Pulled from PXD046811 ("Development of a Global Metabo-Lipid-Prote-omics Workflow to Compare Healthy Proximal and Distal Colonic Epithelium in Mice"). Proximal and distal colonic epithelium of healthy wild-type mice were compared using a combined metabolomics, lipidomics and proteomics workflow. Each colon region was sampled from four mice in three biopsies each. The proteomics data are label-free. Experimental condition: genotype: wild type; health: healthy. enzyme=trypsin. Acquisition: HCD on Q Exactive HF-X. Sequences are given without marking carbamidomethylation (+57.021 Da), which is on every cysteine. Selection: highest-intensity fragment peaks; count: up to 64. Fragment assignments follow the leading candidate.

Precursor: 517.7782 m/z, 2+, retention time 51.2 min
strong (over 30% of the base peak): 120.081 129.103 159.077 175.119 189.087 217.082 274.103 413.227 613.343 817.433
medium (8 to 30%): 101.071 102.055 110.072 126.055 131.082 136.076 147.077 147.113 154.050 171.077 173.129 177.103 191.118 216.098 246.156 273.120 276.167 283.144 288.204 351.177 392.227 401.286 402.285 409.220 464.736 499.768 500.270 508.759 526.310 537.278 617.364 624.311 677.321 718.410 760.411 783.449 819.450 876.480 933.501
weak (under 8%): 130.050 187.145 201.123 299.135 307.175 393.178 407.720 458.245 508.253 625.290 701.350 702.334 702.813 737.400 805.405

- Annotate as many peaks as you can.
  [(131.082, "a2"), (159.077, "b2"), (175.119, "y1"), (216.098, "b3"), (288.204, "y2"), (299.135, "b4-H2O"), (401.286, "y3"), (458.245, "y9-H2O(2+)"), (617.364, "y5"), (718.410, "y6"), (876.480, "y8"), (933.501, "y9")]

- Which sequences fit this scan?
  TGGTTTDLLR, probability 99%

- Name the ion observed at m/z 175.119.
  Ion y1 is the peak at m/z 175.119: the last residue (R), charge 1+.

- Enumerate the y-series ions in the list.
  y1, y2, y3, y5, y6, y8 and y9.

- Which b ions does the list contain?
  b2 and b3.